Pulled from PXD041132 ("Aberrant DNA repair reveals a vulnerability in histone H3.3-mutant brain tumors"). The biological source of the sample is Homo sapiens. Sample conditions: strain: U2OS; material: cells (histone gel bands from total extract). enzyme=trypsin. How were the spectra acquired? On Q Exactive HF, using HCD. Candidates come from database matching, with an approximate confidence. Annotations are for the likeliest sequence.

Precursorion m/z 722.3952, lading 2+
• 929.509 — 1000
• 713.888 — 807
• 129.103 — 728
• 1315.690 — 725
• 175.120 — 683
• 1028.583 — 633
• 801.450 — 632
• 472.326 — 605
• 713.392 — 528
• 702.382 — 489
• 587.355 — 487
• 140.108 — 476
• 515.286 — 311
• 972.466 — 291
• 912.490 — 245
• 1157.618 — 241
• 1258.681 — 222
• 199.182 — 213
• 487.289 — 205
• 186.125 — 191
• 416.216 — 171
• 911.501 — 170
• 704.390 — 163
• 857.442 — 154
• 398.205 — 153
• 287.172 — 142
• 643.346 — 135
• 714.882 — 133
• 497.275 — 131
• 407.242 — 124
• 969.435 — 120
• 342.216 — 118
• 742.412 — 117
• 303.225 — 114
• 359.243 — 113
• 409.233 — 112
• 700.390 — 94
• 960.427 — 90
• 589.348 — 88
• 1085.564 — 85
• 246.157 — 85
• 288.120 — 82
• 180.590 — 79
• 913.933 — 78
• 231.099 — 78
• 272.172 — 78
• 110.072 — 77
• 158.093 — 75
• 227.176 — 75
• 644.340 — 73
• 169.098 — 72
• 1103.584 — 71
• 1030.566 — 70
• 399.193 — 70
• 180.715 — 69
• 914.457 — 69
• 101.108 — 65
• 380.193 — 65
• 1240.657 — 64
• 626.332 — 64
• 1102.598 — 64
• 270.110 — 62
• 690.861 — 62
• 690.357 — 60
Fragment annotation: 101.108 a1; 158.093 y1-NH3; 169.098 b2-NH3; 175.120 y1; 186.125 b2; 231.099 internal-TE; 270.110 internal-GTE-H2O; 287.172 b3; 288.120 internal-GTE; 342.216 y2-NH3; 359.243 y2; 398.205 b4-H2O; 399.193 b4-NH3; 416.216 b4; 472.326 y3; 487.289 a5; 497.275 b5-H2O; 515.286 b5; 587.355 y4; 626.332 b11-H2O++; 643.346 b6; 702.382 y5; 713.392 precursor-H2O++; 713.888 precursor-NH3++; 742.412 b7; 801.450 y6; 857.442 b8; 911.501 y7-H2O; 912.490 y7-NH3; 929.509 y7; 972.466 b9; 1028.583 y8; 1085.564 b10; 1157.618 y9; 1240.657 y10-H2O; 1258.681 y10; 1315.690 y11
Putative peptide: KGTEVQVDDIK[Propionyl]R (highly likely, 90%)
Mods: propionylation on K11; Cleavages seen: 11 of 11; Precursor neutral mass: 1442.776 Da